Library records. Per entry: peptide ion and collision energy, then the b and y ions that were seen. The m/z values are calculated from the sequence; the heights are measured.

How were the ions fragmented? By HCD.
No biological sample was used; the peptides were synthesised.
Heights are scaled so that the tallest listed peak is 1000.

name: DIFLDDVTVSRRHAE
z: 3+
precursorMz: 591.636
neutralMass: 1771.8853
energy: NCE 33
MZ: [229.118, 356.156, 376.187, 478.257, 527.791, 585.305, 642.818, 699.360, 772.894]
relInt: [140, 20, 40, 10, 170, 160, 360, 420, 1000]
annotation: ["b2", "y3", "b3", "y8^2", "y9^2", "y10^2", "y11^2", "y12^2", "y13^2"]

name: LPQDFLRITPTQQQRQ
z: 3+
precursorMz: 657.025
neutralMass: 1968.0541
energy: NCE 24
MZ: [147.076, 211.144, 339.203, 435.745, 443.230, 454.230, 492.287, 542.811, 559.295, 628.347, 684.889, 687.353, 758.423, 815.937, 879.966, 885.454, 928.492, 1084.615]
relInt: [286, 238, 48, 95, 286, 95, 48, 429, 95, 95, 95, 48, 238, 524, 1000, 333, 381, 48]
annotation: ["y1", "b2", "b3", "b7^2", "y7^2", "b4", "b8^2", "b9^2", "y4", "y10^2", "y11^2", "y5", "y12^2", "y13^2", "y14^2", "y7", "y15^2", "b9"]

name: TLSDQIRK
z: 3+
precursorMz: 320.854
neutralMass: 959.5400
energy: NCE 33
MZ: [147.113, 215.139, 303.214, 330.195, 373.711, 416.298, 544.357, 659.383, 746.416]
relInt: [950, 350, 410, 280, 260, 460, 1000, 530, 680]
annotation: ["y1", "b2", "y2", "y5^2", "y6^2", "y3", "y4", "y5", "y6"]

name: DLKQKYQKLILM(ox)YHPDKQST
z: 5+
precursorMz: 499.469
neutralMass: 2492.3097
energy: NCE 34
MZ: [104.052, 120.066, 207.098, 229.118, 307.187, 335.156, 338.169, 357.213, 382.561, 388.719, 406.698, 412.529, 420.255, 463.251, 485.272, 488.230, 516.795, 561.748, 573.338, 578.278, 607.003, 613.367, 618.290, 627.657, 629.880, 674.832, 675.331, 677.696, 731.374, 776.430, 904.489, 975.453]
relInt: [20, 710, 230, 160, 20, 50, 1000, 60, 70, 30, 100, 20, 40, 140, 130, 70, 210, 170, 250, 160, 50, 50, 250, 30, 110, 120, 460, 40, 40, 30, 20, 30]
annotation: ["Imm-M", "y1", "y2", "b2", "b5^2", "y3", "y6^2", "b3", "b9^3", "b6^2", "y7^2", "y10^3", "b10^3", "y4", "b4", "y8^2", "b8^2", "y9^2", "b9^2", "y5", "b14^3", "b5", "y10^2", "y15^3", "b10^2", "y11^2", "y6", "b16^3", "y12^2", "b6", "b7", "y8"]

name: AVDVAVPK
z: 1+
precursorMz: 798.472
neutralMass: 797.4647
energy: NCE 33
MZ: [147.113, 171.113, 244.166, 286.140, 343.234, 385.208, 414.271, 456.245, 513.340, 555.314, 628.366]
relInt: [60, 110, 670, 570, 110, 570, 50, 1000, 50, 120, 10]
annotation: ["y1", "b2", "y2", "b3", "y3", "b4", "y4", "b5", "y5", "b6", "y6"]

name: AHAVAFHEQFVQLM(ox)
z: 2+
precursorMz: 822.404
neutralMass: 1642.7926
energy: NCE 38
MZ: [166.053, 209.103, 279.137, 280.140, 367.690, 379.209, 407.196, 432.212, 450.246, 496.241, 569.775, 597.314, 734.373, 863.416, 991.474, 1138.543, 1237.611]
relInt: [720, 1000, 360, 650, 80, 170, 40, 130, 210, 300, 80, 200, 100, 140, 120, 80, 30]
annotation: ["y1", "b2", "y2", "b3", "b7^2", "b4", "y3", "b8^2", "b5", "b9^2", "b10^2", "b6", "b7", "b8", "b9", "b10", "b11"]

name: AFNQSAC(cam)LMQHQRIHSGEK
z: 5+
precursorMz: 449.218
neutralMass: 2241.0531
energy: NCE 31
MZ: [147.113, 219.113, 333.156, 333.177, 364.528, 407.215, 413.730, 420.209, 450.895, 461.214, 477.759, 488.589, 541.933, 546.289, 548.246, 557.268, 565.612, 610.318, 675.838, 732.380, 812.396, 826.453, 847.914, 954.512, 1091.570]
relInt: [250, 240, 110, 60, 20, 20, 20, 330, 200, 130, 180, 190, 400, 520, 140, 140, 100, 390, 1000, 460, 180, 30, 40, 80, 40]
annotation: ["y1", "b2", "b3", "y3", "y9^3", "y10^3", "y7^2", "y4", "y11^3", "b4", "y8^2", "y12^3", "y13^3", "y9^2", "b5", "y5", "y14^3", "y10^2", "y11^2", "y12^2", "y13^2", "y7", "y14^2", "y8", "y9"]

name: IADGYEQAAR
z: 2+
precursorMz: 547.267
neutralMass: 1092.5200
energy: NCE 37
MZ: [175.119, 185.128, 246.156, 300.155, 317.193, 357.177, 369.182, 445.252, 574.294, 737.358, 777.341, 794.379, 909.406, 980.443]
relInt: [280, 440, 100, 90, 150, 20, 10, 410, 470, 160, 30, 840, 1000, 660]
annotation: ["y1", "b2", "y2", "b3", "y3", "b4", "y6^2", "y4", "y5", "y6", "b7", "y7", "y8", "y9"]

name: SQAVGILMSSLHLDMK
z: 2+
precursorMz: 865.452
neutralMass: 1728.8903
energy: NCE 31
MZ: [147.113, 216.098, 278.153, 287.135, 386.203, 393.180, 443.225, 506.264, 556.309, 587.802, 643.323, 843.439, 930.471, 1061.512, 1174.596, 1287.680, 1344.701, 1443.770, 1514.807]
relInt: [90, 710, 100, 1000, 90, 120, 110, 90, 80, 90, 350, 140, 270, 480, 730, 100, 670, 100, 90]
annotation: ["y1", "b2", "y2", "b3", "b4", "y3", "b5", "y4", "b6", "y10^2", "y5", "y7", "y8", "y9", "y10", "y11", "y12", "y13", "y14"]

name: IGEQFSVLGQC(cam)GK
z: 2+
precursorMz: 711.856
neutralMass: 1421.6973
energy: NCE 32
MZ: [147.113, 171.113, 204.134, 300.155, 364.165, 428.214, 492.223, 549.245, 575.282, 662.329, 761.397, 848.429, 995.498, 1123.556, 1252.599, 1309.620]
relInt: [50, 210, 110, 210, 510, 160, 110, 1000, 50, 900, 380, 860, 640, 110, 30, 220]
annotation: ["y1", "b2", "y2", "b3", "y3", "b4", "y4", "y5", "b5", "y6", "y7", "y8", "y9", "y10", "y11", "y12"]

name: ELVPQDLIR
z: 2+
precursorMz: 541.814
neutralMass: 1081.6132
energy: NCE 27
MZ: [175.119, 243.134, 342.202, 371.216, 401.287, 420.751, 516.314, 644.373, 741.425, 840.494]
relInt: [20, 530, 80, 1000, 20, 120, 40, 30, 880, 80]
annotation: ["y1", "b2", "b3", "y6^2", "y3", "y7^2", "y4", "y5", "y6", "y7"]

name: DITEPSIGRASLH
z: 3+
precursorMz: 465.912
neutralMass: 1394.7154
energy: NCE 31
MZ: [156.077, 229.118, 269.161, 330.166, 377.222, 420.738, 469.264, 533.786, 584.309, 640.353, 753.437, 840.469, 937.521]
relInt: [220, 110, 20, 20, 10, 30, 1000, 30, 130, 70, 30, 60, 160]
annotation: ["y1", "b2", "y2", "b3", "y7^2", "y8^2", "y9^2", "y10^2", "y11^2", "y6", "y7", "y8", "y9"]

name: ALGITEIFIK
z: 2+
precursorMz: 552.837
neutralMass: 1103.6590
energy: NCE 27
MZ: [147.113, 185.128, 242.150, 260.197, 355.234, 375.723, 407.265, 432.265, 456.282, 517.318, 520.349, 649.392, 750.440, 845.477, 863.524, 920.545]
relInt: [40, 370, 220, 30, 50, 10, 60, 10, 10, 60, 50, 70, 560, 10, 80, 1000]
annotation: ["y1", "b2", "b3", "y2", "b4", "y6^2", "y3", "y7^2", "b5", "y9^2", "y4", "y5", "y6", "b8", "y7", "y8"]

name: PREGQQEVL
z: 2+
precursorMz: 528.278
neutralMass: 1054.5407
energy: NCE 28
MZ: [132.102, 231.170, 254.161, 348.675, 413.196, 440.225, 462.730, 568.284, 696.342, 825.385, 924.453]
relInt: [100, 150, 50, 90, 1000, 60, 380, 80, 140, 670, 170]
annotation: ["y1", "y2", "b2", "b6^2", "b7^2", "b4", "b8^2", "b5", "b6", "b7", "b8"]